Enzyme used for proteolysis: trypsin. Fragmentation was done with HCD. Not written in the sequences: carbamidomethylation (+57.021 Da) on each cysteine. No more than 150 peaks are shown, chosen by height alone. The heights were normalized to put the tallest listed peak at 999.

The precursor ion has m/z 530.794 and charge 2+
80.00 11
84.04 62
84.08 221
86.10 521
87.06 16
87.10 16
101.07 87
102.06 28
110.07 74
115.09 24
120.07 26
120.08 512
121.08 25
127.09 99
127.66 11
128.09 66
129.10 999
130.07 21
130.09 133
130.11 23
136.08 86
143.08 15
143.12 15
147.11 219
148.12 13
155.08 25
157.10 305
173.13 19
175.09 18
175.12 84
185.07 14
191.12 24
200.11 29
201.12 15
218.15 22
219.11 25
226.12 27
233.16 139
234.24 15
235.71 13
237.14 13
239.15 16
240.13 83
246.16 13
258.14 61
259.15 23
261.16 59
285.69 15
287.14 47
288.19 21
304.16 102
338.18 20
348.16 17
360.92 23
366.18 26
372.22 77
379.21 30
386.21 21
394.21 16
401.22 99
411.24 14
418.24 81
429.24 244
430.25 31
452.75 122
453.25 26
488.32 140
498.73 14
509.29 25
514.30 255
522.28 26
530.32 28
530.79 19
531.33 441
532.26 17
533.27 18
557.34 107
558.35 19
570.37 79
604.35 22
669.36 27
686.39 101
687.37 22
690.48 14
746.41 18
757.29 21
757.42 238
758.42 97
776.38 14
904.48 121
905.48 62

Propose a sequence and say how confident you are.
[Carbamyl]-IFAEKGPQK
Assignment confidence: confident
Close rivals: -

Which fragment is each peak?
* 84.04 = imm E-H2O
* 84.08 = imm K-NH3
* 86.10 = imm L/I
* 87.10 = imm L/I iso1
* 101.07 = imm Q
* 102.06 = imm E
* 120.08 = imm F
* 121.08 = imm F iso1
* 127.09 = internal GP-CO
* 129.10 = a1
* 130.09 = y1-NH3
* 130.11 = a1 iso1
* 147.11 = y1
* 148.12 = y1 iso1
* 155.08 = internal GP
* 157.10 = b1
* 191.12 = internal FA-CO
* 219.11 = internal FA
* 226.12 = internal PQ
* 258.14 = y2-NH3
* 259.15 = y2-NH3 iso1
* 304.16 = b2
* 348.16 = internal FAE
* 372.22 = y3
* 379.21 = y7++
* 411.24 = y4-H2O
* 429.24 = y4
* 430.25 = y4 iso1
* 452.75 = y8++
* 453.25 = y8++ iso1
* 522.28 = precursor-NH3++
* 557.34 = y5
* 558.35 = y5 iso1
* 686.39 = y6
* 757.42 = y7
* 758.42 = y7 iso1
* 904.48 = y8
* 905.48 = y8 iso1

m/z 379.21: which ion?
Peak m/z 379.21 -> y7++: the last 7 residues (AEKGPQK), charge 2+.

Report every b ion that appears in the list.
b1 and b2.